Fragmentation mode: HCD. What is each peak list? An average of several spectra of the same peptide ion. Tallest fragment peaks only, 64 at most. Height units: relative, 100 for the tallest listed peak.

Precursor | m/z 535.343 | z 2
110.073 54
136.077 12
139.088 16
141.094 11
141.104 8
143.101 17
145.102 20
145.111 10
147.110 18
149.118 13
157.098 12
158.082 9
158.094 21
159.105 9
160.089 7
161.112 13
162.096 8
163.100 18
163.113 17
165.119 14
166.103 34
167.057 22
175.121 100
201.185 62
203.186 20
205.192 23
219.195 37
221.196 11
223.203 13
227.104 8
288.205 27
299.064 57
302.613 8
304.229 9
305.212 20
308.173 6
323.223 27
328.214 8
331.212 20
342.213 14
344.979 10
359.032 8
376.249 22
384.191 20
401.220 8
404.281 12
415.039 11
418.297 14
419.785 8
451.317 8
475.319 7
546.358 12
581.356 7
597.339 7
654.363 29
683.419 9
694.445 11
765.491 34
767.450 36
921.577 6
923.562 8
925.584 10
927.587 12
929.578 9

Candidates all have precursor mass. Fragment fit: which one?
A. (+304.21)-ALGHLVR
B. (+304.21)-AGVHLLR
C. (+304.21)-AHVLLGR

(+304.21)-ALGHLVR, labeled A. Matched b and y ions: 7 for A, 4 for B and 4 for C.

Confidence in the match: 0.99
Fragment ions:
mz,ion
110.073,imm. H
158.094,y1-NH3
175.121,y1
305.212,intact tag
308.173,internal-LGH
342.213,b4^2
376.249,b1
546.358,b3
581.356,y5
683.419,b4
694.445,y6